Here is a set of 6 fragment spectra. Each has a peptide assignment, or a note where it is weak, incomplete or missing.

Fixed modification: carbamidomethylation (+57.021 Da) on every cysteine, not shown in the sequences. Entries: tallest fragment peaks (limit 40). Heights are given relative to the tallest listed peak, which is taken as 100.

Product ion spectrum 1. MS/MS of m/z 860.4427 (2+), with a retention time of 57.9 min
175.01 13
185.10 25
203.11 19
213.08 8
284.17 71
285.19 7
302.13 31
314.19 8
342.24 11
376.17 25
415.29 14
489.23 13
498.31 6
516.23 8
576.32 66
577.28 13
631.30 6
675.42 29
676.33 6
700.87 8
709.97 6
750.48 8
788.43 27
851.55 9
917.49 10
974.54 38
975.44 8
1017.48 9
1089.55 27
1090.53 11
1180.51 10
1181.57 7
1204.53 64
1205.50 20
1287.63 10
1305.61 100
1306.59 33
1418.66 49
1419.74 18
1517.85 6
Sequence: unknown
Observed mass: 1718.871 Da

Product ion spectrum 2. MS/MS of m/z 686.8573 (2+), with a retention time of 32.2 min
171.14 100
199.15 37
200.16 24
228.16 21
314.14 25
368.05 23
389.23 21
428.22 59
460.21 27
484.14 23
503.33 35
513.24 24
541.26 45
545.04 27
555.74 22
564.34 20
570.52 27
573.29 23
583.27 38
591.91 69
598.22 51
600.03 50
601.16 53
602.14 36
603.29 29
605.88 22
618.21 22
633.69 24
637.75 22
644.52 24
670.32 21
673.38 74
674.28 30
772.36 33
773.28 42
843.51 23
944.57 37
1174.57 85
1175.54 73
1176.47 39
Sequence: VVN(deam)DTAVAVNQGGK, 0.99
Observed mass: 1371.700 Da; Stretches of unproven order: A8-V9, Q11-K14
Identified fragments: a2 at 171.14, b2 at 199.15, b3 at 314.14, y4 at 389.23, y5 at 503.33, b5-NH3 at 513.24, a6 at 573.29, b6-H2O at 583.27, b6 at 601.16, y13^2+ at 637.75, y7 at 673.38, y7 M+1 at 674.28, y8 at 772.36, y9 at 843.51, y10 at 944.57, y12 at 1174.57, y12 M+1 at 1175.54

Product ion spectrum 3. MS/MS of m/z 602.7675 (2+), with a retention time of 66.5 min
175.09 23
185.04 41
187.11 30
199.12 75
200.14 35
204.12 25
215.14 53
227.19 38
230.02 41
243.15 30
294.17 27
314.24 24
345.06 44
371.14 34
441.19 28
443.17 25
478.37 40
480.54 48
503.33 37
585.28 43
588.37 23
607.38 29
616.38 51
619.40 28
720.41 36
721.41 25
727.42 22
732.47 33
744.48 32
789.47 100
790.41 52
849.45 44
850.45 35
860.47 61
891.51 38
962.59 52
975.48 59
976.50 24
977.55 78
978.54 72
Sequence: NN(deam)DAGFGSFFK, 0.65; N(deam)NDAGFGSFFK, 0.35
Observed mass: 1203.520 Da
Identified fragments (best match): b2 at 230.02, y2 at 294.17, b3 at 345.06, y3 at 441.19, y5 at 585.28, y6 at 732.47, y7 at 789.47, y7 M+1 at 790.41, y8 at 860.47, y9 at 975.48, y9 M+1 at 976.50

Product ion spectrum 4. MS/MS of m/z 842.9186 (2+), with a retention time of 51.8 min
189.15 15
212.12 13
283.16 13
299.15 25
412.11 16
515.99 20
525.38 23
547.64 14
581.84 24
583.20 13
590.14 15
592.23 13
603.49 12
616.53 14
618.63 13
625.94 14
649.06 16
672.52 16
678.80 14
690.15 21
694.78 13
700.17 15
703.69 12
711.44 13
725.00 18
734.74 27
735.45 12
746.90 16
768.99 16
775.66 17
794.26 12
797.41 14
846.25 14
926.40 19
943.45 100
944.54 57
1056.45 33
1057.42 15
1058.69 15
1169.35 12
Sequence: SEPNSLLPENLNDNK isolated at M+1, 0.45
Observed mass: 1683.823 Da (M+1 peak)
Identified fragments: a2 at 189.15, y5 at 603.49, y7 at 846.25, y8-NH3 at 926.40, y8 at 943.45, y8 M+1 at 944.54, y9 at 1056.45, y9 M+1 at 1057.42

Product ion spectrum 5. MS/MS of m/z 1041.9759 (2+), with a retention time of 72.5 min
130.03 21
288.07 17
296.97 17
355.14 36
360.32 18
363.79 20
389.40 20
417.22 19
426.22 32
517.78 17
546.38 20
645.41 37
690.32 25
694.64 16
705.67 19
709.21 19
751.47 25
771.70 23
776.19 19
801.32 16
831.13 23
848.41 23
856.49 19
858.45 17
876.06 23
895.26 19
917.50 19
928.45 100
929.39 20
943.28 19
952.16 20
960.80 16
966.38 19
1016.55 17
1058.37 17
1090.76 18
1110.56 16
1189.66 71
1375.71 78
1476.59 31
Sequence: EAN(deam)GAYTWFNPADVELER, 0.90
Observed mass: 2081.937 Da; Stretches of unproven order: E1-Y6, F9-N10, A12-D13, L16-R18
Identified fragments: a3 at 288.07, b4-H2O at 355.14, y3 at 417.22, b5-H2O at 426.22, y4 at 546.38, y5 at 645.41, b7-H2O at 690.32, y7 at 831.13, y8 at 928.45, y8 M+1 at 929.39, y10 at 1189.66, y11 at 1375.71, y12 at 1476.59

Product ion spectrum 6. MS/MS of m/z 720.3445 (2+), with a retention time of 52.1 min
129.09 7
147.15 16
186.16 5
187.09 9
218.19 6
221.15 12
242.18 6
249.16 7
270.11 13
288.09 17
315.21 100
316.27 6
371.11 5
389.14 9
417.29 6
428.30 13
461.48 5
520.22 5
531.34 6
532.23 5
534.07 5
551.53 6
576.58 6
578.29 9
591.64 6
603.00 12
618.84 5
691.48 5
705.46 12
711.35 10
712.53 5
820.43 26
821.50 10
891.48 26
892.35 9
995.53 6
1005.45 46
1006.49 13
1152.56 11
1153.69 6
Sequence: no confident match
Observed mass: 1438.674 Da

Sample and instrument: Proteins were cut into peptides with trypsin. Recorded with HCD fragmentation (instrument: Orbitrap Fusion). MS2 resolution: low (0.5 m/z tolerance).